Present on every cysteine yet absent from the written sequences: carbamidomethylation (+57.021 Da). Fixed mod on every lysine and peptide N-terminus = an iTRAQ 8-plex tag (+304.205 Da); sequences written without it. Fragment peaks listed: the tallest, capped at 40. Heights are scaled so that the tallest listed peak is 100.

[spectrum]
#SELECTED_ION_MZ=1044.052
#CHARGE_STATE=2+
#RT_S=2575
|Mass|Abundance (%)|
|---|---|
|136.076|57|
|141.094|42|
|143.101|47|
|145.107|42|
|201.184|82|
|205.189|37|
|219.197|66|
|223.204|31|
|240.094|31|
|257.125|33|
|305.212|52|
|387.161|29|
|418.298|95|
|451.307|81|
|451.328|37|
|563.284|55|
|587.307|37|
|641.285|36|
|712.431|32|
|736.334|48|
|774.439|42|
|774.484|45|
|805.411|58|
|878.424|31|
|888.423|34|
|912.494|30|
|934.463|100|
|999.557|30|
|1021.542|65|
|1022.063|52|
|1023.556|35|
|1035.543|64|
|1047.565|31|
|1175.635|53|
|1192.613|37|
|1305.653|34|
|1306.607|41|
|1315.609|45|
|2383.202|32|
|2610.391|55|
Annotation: y_3 +FNK = 712.431 | y_5 +EA = 912.494 | b_4 = 805.411 | b_5 +E = 934.463 | b_6 +L = 1047.565 | y_6-NH3 = 1023.556 | p-NH3++ = 1035.543 | cleaved tag = 305.212
ID: EELEELQEAFNK
Reliability: good
PTMs: only the fixed ones; Molecular formula: C78[13C]14H147N21[15N]2O31; Protein's organism: Felis catus; Neutral mass: 2086.089 Da

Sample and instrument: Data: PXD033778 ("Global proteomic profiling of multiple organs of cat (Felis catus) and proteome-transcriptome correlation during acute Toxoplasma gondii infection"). Sample organism: Felis catus. The sample: time: 7 days post-infection. Protein digestion was performed with trypsin. Measurements were performed with TripleTOF 5600 as the instrument.